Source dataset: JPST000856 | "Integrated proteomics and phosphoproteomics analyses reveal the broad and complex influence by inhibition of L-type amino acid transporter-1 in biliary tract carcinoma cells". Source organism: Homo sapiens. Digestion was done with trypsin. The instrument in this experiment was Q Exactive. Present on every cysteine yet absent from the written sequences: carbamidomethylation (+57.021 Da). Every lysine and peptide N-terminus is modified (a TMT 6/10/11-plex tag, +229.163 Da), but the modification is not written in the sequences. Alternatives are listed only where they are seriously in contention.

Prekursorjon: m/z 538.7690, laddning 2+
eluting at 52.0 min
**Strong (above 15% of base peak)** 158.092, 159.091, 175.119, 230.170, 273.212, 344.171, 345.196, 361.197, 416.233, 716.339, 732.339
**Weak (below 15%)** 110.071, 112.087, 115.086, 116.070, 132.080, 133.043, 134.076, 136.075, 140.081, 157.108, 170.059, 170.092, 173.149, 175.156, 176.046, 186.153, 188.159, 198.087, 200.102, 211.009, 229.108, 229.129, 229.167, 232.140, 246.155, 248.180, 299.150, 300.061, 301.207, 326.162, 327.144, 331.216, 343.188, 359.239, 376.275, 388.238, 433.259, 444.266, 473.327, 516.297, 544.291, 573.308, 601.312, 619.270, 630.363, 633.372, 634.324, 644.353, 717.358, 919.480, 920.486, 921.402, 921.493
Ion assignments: y1 +R at 175.119, y2 +W at 361.197, y6 at 732.339, b1 +D at 345.196, b2 +A at 416.233, b3 +Q at 544.291, b4 +G at 601.312, b5 +D at 716.339, y1-H2O at 157.108, y1-NH3 at 158.092, y2-H2O at 343.188, y2-NH3 at 344.171, a2 at 388.238, a3 at 516.297, internal AQ at 200.102, Imm-R-NH3 at 112.087, Imm-W at 159.091, whole tag at 230.170
Best match: DAQGDWR
Confidence in the match: secure
Other contenders: none close
Elemental formula: C43[13C]4H70N13[15N]O15
Calculated monoisotopic mass: 1075.5250 Da
Mass error: -1.4 ppm
Intensity explained: 65%
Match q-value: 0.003